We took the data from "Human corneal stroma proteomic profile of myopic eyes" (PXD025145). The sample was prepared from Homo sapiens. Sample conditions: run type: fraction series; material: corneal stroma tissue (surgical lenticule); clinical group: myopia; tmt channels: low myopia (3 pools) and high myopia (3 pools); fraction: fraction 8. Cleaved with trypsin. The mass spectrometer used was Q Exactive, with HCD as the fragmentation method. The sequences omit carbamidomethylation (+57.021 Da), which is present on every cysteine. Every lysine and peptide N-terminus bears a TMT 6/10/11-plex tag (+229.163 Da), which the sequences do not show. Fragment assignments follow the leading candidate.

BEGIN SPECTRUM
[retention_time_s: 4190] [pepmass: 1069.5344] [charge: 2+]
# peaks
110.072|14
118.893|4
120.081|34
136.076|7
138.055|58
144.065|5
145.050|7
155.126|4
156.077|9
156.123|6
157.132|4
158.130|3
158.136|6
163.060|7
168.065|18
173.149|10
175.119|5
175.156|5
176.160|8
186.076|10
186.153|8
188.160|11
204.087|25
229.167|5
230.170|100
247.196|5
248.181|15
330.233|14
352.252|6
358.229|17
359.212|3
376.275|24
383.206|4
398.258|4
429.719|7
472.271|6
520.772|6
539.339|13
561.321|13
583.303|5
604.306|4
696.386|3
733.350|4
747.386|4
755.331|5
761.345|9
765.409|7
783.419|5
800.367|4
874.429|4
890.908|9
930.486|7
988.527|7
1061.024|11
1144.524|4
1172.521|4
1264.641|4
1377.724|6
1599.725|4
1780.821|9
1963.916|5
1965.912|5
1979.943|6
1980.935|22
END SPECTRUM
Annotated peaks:
| m/z | ion |
|---|---|
| 376.275 | y1 |
| 539.339 | y2 |
| 1264.641 | y8 |
| 1377.724 | y9 |
| 358.229 | b1 |
| 472.271 | b2 |
| 761.345 | b4 |
| 874.429 | b5 |
| 1172.521 | b7 |
| 1599.725 | b11 |
| 330.233 | a1 |
| 604.306 | a3 |
| 733.350 | a4 |
| 1144.524 | a7 |
| 1061.024 | p-NH3^2+ |
| 120.081 | imm. F |
| 136.076 | imm. Y |
| 230.170 | tag ion |
Peptide call: QNCELFEQLGEYK + a sodium ion in place of a proton (+21.982 Da) (site open), good, 90%
From protein: Albumin (ALB, P02768)
Taxon: Homo sapiens